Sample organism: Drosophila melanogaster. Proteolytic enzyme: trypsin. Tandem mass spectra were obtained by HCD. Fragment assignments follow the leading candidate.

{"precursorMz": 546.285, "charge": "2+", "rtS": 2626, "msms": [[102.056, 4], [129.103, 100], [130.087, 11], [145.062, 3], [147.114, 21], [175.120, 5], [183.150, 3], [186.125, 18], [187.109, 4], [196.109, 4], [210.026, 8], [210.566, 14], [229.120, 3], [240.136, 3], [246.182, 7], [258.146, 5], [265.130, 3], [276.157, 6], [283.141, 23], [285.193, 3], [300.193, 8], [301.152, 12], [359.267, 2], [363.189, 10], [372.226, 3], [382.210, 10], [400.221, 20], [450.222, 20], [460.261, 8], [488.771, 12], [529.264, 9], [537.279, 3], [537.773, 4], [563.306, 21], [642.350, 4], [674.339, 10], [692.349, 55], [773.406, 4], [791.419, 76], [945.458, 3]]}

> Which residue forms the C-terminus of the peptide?
Lysine, written K.

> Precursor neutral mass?
The neutral mass is 1090.555 Da, from (m/z − 1.00728) × 2.

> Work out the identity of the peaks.
147.114 [y1] | 276.157 [y2] | 363.189 [y3] | 450.222 [y4] | 563.306 [y5] | 692.349 [y6] | 791.419 [y7] | 460.261 [y8++] | 488.771 [y9++] | 301.152 [b3] | 400.221 [b4] | 529.264 [b5] | 642.350 [b6] | 945.458 [b9] | 129.103 [y1-H2O] | 130.087 [y1-NH3] | 258.146 [y2-H2O] | 674.339 [y6-H2O] | 773.406 [y7-H2O] | 283.141 [b3-H2O] | 382.210 [b4-H2O] | 145.062 [a2] | 372.226 [a4] | 537.279 [prec-H2O++] | 537.773 [prec-NH3++] | 186.125 [int GK] | 229.120 [int VE] | 285.193 [int GKV] | 102.056 [E immonium]

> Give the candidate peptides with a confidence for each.
DGKVEISSEK
Confidence: near certain

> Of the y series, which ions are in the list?
y1, y2, y3, y4, y5, y6, y7, y8 and y9.

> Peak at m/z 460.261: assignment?
The peak at m/z 460.261 is assigned to y8++, which represents the last 8 residues (KVEISSEK), charge 2+.